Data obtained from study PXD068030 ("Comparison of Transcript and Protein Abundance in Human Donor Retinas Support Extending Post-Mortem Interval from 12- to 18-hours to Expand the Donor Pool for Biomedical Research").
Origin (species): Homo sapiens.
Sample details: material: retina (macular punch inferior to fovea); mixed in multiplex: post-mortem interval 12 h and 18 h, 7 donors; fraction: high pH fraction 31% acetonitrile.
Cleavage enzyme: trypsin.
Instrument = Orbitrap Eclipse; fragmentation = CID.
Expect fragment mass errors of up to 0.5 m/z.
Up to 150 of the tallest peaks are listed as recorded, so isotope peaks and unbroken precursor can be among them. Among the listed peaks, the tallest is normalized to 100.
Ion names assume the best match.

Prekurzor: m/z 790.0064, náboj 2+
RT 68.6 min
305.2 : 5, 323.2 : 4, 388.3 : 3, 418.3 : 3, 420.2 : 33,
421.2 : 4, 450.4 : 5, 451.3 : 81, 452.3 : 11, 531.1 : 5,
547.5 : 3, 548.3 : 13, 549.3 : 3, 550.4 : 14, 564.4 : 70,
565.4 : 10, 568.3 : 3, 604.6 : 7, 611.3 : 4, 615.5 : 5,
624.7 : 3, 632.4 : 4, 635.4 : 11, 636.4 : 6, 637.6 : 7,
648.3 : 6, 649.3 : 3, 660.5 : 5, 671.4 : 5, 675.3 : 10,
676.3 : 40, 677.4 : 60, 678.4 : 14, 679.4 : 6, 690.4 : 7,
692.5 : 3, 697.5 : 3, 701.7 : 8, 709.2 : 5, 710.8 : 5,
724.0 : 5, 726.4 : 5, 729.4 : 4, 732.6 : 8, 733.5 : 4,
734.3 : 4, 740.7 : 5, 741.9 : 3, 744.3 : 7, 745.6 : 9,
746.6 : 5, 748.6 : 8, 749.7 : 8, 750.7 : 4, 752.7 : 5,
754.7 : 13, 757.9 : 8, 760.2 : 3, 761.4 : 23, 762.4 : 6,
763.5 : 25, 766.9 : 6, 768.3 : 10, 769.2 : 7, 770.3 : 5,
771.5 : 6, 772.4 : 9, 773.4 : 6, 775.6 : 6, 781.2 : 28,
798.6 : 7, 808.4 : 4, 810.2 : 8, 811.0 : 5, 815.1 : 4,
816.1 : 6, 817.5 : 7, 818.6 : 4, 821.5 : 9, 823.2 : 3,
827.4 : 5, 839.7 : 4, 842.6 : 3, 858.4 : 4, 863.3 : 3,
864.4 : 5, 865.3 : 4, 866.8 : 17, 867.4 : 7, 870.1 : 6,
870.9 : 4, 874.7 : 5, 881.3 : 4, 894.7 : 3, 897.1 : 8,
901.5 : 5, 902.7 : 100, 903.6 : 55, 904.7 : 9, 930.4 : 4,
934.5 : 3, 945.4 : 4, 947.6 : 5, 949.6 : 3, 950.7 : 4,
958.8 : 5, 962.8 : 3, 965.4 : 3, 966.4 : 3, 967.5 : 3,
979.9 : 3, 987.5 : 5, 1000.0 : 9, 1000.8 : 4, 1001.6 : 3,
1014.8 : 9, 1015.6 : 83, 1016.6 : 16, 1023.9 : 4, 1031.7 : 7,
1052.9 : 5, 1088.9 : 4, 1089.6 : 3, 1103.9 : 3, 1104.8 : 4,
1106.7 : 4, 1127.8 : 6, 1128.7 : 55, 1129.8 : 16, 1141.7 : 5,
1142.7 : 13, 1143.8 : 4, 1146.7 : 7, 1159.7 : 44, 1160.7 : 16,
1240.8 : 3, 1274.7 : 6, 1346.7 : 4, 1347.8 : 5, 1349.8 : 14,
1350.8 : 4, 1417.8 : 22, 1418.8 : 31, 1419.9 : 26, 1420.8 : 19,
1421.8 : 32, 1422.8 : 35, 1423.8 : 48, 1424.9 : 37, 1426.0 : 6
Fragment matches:
b_6	1015.6
y_1	451.3
y_2	564.4
y_3	677.4
y_5	903.6
b_7	1128.7
y_7	1159.7
b_3	676.3
b_1	420.2
precursor-H2O^2	781.2
a_4	761.4
y_7 13C	1160.7
b_7 13C	1129.8
b_6 13C	1016.6
y_3 13C	678.4
y_7-NH3	1142.7
b_2	548.3
y_1 13C	452.3
y_2 13C	565.4
y_5 13C	904.7
b_4-NH3	772.4
y_6-NH3	1014.8
y_6	1031.7
a_3	648.3
b_4-H2O	771.5
y_3-NH3	660.5
b_1 13C	421.2
y_7-NH3 13C	1143.8
b_2 13C	549.3
Peptide: [TMTpro]-DQQLLLLK[TMTpro] - confident, 98%
Modified residues: a TMTpro tag on the N-terminus and a TMTpro tag on K8
Elemental formula: C60[13C]14H129N13[15N]4O19
Monoisotopic mass: 1578.0002 Da
Precursor mass error: -1.2 ppm
Protein: Acyl-CoA:lysophosphatidylglycerol acyltransferase 1 (LPGAT1, Q92604)
Neutral mass: 1577.998 Da